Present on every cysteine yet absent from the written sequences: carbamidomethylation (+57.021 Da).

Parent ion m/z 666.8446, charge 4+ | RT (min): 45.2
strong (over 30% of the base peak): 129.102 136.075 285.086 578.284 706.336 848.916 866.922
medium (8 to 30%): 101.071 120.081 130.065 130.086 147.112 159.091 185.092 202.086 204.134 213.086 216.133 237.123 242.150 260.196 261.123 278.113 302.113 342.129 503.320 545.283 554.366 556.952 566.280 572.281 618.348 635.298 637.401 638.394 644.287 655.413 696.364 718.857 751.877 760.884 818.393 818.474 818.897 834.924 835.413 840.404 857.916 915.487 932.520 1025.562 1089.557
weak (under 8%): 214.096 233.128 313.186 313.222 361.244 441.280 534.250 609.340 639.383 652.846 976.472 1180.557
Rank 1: KAIQLTYNPDESSKPNM[+15.9949]IDAATLK
Conf.: firm
Also possible: none in contention
Calculated mass: 2663.3476 Da
Mass error: +0.6 ppm
Matched intensity: 66%
Bond coverage: 16 of 23
Protein: Fibrinogen gamma chain (FGG, P02679)
Protein positions: 88-111
Organism: Homo sapiens
Order not fixed by the main ion series: K1-I3, S13-K14, P15-I18
Peak identities: y1 +K 147.112 | y2 +L 260.196 | y3 +T 361.244 | y5 +AA 503.320 | y6 +D 618.348 | y10 1089.557 | y10++ 545.283 | y12++ +SK 652.846 | y13++ +S 696.364 | y14++ +E 760.884 | y15++ +D 818.393 | y16++ +P 866.922 | y16+++ 578.284 | b3 +KAI 313.222 | b4 +Q 441.280 | b5 +L 554.366 | b6 +T 655.413 | b7 +Y 818.474 | b8 +N 932.520 | y1-H2O 129.102 | y1-NH3 130.086 | y10-CH4SO 1025.562 | y14-H2O++ 751.877 | y16-CH4SO++ 834.924 | y16-H2O++ 857.916 | b6-H2O 637.401 | b8-NH3 915.487 | int. PD-CO 185.092 | int. PD 213.086 | int. SK 216.133 | int. IQ 242.150 | int. YN 278.113 | int. AIQ 313.186 | int. PDE 342.129 | int. PDESSK 644.287 | imm Q 101.071 | imm Y 136.075 | y15++ 13C 818.897
Likely co-fragmented peptide: WDPYKQGFGNVATNTDGK (3+, m/z 666.65): y2 204.134 | b2 302.113 | y5 534.250 | y6 635.298 | y7 706.336 | y10 976.472 | y12 1180.557

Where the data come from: The sample was obtained from Homo sapiens. Conditions of this sample: material: ejaculated spermatozoa. The technique used to fragment the peptides was HCD.